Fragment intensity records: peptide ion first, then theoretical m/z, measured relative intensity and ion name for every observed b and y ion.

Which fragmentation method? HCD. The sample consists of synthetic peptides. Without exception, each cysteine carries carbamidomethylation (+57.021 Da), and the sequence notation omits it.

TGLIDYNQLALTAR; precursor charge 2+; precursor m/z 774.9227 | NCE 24
159.076 8 b2
175.119 9 y1
246.156 14 y2
272.160 100 b3
347.204 38 y3
385.245 22 b4
460.288 30 y4
500.271 20 b5
525.291 3 y9++
531.325 38 y5
639.346 18 y11++
644.409 25 y6
663.335 7 b6
695.888 6 y12++
724.399 1 y13++
772.468 21 y7
777.378 3 b7
886.510 42 y8
905.436 5 b8
1018.520 5 b9
1049.574 35 y9
1089.557 5 b10
1164.601 91 y10
1202.642 3 b11
1277.685 21 y11
1303.689 1 b12

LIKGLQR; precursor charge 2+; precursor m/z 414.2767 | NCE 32
175.119 20 y1
227.175 5 b2
301.193 26 y5++
357.735 8 y6++
416.262 5 y3
473.283 72 y4
601.378 100 y5
714.462 11 y6

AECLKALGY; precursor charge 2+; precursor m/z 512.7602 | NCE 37
182.081 100 y1
201.087 52 b2
239.103 68 y2
352.187 6 y3
361.118 48 b3
412.720 1 y7++
423.224 3 y4
551.319 43 y5
602.297 8 b5
664.403 18 y6
673.334 23 b6
786.418 4 b7
824.433 11 y7
843.439 2 b8

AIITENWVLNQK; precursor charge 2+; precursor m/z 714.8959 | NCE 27
147.113 14 y1
185.128 71 b2
275.171 10 y2
298.213 25 b3
389.214 40 y3
399.260 15 b4
502.298 45 y4
515.769 2 y8++
528.303 3 b5
566.293 10 y9++
601.367 27 y5
622.835 23 y10++
642.346 6 b6
787.446 36 y6
828.425 6 b7
901.489 54 y7
927.493 5 b8
1030.532 42 y8
1040.578 2 b9
1131.579 100 y9
1244.663 42 y10
1282.679 2 b11

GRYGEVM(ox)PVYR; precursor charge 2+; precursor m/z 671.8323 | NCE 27
175.119 100 y1
214.130 50 b2
377.193 14 b3
534.303 65 y4
563.257 60 b5
565.271 14 y9++
662.326 60 b6
681.339 24 y5
780.407 55 y6
809.361 80 b7
966.471 40 y8
1005.482 40 b9
1129.535 59 y9
1168.546 50 b10